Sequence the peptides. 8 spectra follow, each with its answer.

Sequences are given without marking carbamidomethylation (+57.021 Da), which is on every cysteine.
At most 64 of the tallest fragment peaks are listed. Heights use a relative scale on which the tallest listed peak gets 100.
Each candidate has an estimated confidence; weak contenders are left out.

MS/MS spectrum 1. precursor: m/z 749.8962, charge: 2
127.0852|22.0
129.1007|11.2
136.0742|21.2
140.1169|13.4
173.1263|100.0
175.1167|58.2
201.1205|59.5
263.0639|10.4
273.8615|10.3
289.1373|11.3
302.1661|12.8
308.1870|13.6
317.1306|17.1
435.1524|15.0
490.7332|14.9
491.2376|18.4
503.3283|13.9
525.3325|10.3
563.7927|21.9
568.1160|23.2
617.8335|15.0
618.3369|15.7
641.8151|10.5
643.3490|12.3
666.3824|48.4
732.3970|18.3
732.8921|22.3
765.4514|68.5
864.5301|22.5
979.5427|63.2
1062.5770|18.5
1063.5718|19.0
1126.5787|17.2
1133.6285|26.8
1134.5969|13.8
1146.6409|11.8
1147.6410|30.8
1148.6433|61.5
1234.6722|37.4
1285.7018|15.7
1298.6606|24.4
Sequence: TVTAM(ox)DVVYSLKR [probable, 90%]
Modified residues: oxidation on M5
Annotation:
ion	m/z
y1	175.1167
y4	503.3283
y5	666.3824
y6	765.4514
y8	979.5427
y9	1126.5787
y9^2	563.7927
y11	1298.6606
b2	201.1205
b3	302.1661
y9-CH4SO	1062.5770
a2	173.1263
internal M(ox)D	263.0639
internal TAM(ox)D	435.1524
immonium Y	136.0742
y9-CH4SO 13C	1063.5718

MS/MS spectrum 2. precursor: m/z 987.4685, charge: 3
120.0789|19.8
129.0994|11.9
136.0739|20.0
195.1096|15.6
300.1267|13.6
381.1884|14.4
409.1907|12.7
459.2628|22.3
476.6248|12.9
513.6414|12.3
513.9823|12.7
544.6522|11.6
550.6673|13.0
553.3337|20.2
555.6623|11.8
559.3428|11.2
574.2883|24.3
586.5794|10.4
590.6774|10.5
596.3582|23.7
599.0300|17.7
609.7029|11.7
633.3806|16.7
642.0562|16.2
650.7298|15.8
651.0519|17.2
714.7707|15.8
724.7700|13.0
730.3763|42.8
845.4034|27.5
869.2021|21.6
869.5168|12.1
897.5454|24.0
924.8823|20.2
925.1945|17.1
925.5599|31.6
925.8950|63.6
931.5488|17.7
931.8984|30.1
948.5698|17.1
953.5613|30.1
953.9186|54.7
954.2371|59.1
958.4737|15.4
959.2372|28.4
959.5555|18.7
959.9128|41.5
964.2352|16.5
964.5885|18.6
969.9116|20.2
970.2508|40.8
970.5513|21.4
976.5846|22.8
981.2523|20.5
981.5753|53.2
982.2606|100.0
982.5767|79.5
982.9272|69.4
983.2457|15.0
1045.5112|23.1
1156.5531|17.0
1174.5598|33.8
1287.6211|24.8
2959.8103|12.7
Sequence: GFGFVTYSSAEEVNNAIESLDGVDLNGR [probable, 90%]
Modified residues: none
Annotation:
ion	m/z
y4	459.2628
y5	574.2883
y7	730.3763
y8	845.4034
y10	1045.5112
y11	1174.5598
y11-H2O	1156.5531
immonium F	120.0789
immonium Y	136.0739

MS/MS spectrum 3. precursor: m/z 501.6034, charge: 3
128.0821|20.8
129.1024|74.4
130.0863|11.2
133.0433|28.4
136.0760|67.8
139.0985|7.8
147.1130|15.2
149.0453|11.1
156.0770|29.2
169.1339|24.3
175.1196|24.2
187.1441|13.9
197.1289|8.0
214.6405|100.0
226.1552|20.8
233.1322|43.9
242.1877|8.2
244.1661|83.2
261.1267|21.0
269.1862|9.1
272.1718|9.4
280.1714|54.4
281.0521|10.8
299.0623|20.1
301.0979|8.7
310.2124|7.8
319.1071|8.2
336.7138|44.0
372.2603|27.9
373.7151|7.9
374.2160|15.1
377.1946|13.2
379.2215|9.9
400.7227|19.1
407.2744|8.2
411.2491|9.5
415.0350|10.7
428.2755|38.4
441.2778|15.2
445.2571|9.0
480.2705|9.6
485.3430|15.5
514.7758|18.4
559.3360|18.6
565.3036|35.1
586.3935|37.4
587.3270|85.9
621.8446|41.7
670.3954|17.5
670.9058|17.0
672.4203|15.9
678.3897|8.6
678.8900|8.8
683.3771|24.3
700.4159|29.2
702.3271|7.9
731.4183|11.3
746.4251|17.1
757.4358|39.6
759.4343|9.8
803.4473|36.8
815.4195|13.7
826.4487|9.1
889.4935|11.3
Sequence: M(ox)LLTLDEKDPRR [confident, 99%]
Modified residues: oxidation on M1
Annotation:
ion	m/z
y1	175.1196
y3	428.2755
y3^2	214.6405
y6^2	400.7227
y8^2	514.7758
y9^2	565.3036
y10^2	621.8446
y11^2	678.3897
b2	261.1267
b3	374.2160
y3-NH3	411.2491
b2-CH4SO	197.1289
b3-CH4SO	310.2124
a2	233.1322
precursor-CH4SO^3	480.2705
y11^2 13C	678.8900

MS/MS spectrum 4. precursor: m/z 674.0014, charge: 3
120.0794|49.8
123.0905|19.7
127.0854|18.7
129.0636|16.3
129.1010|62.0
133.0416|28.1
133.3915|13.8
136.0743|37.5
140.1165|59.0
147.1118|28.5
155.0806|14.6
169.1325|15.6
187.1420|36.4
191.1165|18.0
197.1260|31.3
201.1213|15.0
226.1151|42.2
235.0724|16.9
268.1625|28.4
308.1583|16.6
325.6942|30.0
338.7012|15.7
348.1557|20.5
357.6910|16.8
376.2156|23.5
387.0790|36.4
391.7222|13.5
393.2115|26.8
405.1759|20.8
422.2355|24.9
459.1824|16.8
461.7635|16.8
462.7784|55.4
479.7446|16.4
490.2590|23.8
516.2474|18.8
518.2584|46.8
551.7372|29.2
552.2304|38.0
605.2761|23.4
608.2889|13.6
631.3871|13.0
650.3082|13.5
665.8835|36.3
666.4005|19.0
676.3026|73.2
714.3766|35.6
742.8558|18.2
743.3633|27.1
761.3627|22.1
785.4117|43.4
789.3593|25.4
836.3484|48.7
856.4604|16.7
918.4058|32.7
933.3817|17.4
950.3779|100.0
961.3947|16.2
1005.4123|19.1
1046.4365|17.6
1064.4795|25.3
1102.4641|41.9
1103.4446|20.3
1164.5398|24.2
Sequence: M(ox)SLGLPVAATINCADNTGAK [confident, 99%]
Modified residues: oxidation on M1
Annotation:
ion	m/z
y1	147.1118
y4	376.2156
y5	490.2590
y6	605.2761
y8	836.3484
y9	950.3779
b2	235.0724
b3	348.1557
b4	405.1759
b5	518.2584
b7	714.3766
b8	785.4117
b9	856.4604
y1-H2O	129.1010
y2-NH3	201.1213
y10-NH3	1046.4365
y15-H2O^2	742.8558
internal GLP	268.1625
immonium C(cam)	133.0416
y15-H2O^2 13C	743.3633

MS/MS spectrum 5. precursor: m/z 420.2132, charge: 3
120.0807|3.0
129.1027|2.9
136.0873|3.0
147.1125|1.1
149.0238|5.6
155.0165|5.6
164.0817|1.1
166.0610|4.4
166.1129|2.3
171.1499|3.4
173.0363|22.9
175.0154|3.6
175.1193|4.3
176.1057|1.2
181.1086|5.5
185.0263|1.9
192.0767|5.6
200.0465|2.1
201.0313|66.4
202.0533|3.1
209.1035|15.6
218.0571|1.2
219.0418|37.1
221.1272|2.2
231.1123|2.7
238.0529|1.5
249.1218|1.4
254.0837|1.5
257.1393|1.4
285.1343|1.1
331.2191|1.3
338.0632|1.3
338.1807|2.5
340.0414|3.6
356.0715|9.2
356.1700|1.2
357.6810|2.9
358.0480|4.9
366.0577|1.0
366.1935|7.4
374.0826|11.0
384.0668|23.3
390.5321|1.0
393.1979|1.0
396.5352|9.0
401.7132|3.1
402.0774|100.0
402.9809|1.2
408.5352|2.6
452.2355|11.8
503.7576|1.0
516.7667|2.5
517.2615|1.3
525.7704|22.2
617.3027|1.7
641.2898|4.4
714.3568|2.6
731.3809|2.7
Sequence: AHFTAPSSERR [confident, 99%]
Modified residues: none
Annotation:
ion	m/z
y1	175.1193
y2	331.2191
y2^2	166.1129
y6	731.3809
y6^2	366.1935
y7^2	401.7132
y8^2	452.2355
y9^2	525.7704
y10^3	396.5352
b2	209.1035
b3	356.1700
y5-NH3	617.3027
y6-NH3	714.3568
y6-NH3^2	357.6810
y7-NH3^2	393.1979
y9-H2O^2	516.7667
y9-NH3^2	517.2615
a2	181.1086
immonium F	120.0807

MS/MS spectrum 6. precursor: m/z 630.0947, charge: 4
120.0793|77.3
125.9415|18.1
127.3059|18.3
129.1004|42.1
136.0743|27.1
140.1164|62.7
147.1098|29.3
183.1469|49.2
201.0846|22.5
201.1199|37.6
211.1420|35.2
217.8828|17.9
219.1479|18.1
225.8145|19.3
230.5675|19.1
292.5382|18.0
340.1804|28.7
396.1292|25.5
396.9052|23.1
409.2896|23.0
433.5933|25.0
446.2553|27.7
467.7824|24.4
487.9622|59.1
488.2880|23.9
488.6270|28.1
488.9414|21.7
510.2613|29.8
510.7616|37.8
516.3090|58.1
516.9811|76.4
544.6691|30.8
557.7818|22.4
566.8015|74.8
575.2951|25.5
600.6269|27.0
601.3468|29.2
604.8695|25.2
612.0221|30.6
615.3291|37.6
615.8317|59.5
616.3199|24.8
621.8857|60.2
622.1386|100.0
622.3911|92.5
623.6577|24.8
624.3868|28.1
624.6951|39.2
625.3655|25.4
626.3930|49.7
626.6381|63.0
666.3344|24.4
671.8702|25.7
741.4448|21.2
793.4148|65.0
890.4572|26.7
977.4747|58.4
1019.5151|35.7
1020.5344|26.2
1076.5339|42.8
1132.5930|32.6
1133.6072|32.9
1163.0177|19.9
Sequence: GHRIETVPELPLVVSDSIEGIEK [probable, 90%]
Modified residues: none
Annotation:
ion	m/z
y1	147.1098
y4	446.2553
y5	575.2951
y9	977.4747
y10	1076.5339
y22^4	615.8317
b7	793.4148
b9	1019.5151
b9^2	510.2613
b10	1132.5930
b10^2	566.8015
b11^2	615.3291
b12^2	671.8702
y1-H2O	129.1004
b9^2 13C	510.7616

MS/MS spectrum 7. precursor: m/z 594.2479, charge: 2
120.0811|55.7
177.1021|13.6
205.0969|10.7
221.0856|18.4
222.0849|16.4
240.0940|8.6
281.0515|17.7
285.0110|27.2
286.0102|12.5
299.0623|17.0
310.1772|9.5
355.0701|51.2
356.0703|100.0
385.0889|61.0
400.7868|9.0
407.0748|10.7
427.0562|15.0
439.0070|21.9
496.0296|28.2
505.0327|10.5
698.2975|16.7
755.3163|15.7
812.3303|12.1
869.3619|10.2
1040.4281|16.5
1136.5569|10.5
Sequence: FGGGGGGGGGGCYK [confident, 99%]
Modified residues: only the fixed ones
Annotation:
ion	m/z
y2	310.1772
y7	698.2975
y8	755.3163
y9	812.3303
y10	869.3619
y13	1040.4281
b2	205.0969
a2	177.1021
immonium F	120.0811

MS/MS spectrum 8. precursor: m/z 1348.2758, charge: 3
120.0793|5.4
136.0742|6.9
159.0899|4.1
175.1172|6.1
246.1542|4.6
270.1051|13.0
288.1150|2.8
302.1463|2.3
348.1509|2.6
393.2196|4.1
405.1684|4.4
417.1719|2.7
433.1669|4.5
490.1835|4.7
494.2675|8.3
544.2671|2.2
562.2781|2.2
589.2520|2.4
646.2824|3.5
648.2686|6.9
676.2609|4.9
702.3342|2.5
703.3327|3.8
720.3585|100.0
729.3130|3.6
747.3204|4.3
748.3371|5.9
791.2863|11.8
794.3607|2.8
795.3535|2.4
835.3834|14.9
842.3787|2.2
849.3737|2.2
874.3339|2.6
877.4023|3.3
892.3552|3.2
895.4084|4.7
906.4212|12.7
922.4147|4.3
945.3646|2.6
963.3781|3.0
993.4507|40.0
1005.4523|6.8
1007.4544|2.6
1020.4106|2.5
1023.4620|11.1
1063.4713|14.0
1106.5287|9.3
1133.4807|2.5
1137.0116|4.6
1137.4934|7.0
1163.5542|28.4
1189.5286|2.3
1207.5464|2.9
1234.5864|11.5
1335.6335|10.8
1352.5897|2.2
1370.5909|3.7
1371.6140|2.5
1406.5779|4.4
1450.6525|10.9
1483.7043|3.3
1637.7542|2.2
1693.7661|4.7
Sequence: YLGPFSEQTPSYLTGEFPGDYGWDTAGLSADPETFAR [confident, 99%]
Modified residues: none
Annotation:
ion	m/z
y1	175.1172
y2	246.1542
y3	393.2196
y4	494.2675
y6	720.3585
y7	835.3834
y8	906.4212
y9	993.4507
y10	1106.5287
y11	1163.5542
y12	1234.5864
y13	1335.6335
y14	1450.6525
y16	1693.7661
y20^2	1063.4713
y21^2	1137.0116
b7	794.3607
b8	922.4147
b9	1023.4620
b11	1207.5464
b12	1370.5909
b13	1483.7043
y6-H2O	702.3342
y6-NH3	703.3327
b9-H2O	1005.4523
b11-H2O	1189.5286
b12-H2O	1352.5897
internal PGD	270.1051
internal TGE	288.1150
internal GPF	302.1463
internal PSY	348.1509
internal FPGD	417.1719
internal PGDY	433.1669
internal PGDYG	490.1835
internal PSYLT	562.2781
internal PFSEQ	589.2520
internal PGDYGW	676.2609
immonium F	120.0793
immonium Y	136.0742
immonium W	159.0899

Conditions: Protease used: trypsin. Fragmentation was carried out by HCD, with Orbitrap Exploris 480 as the instrument.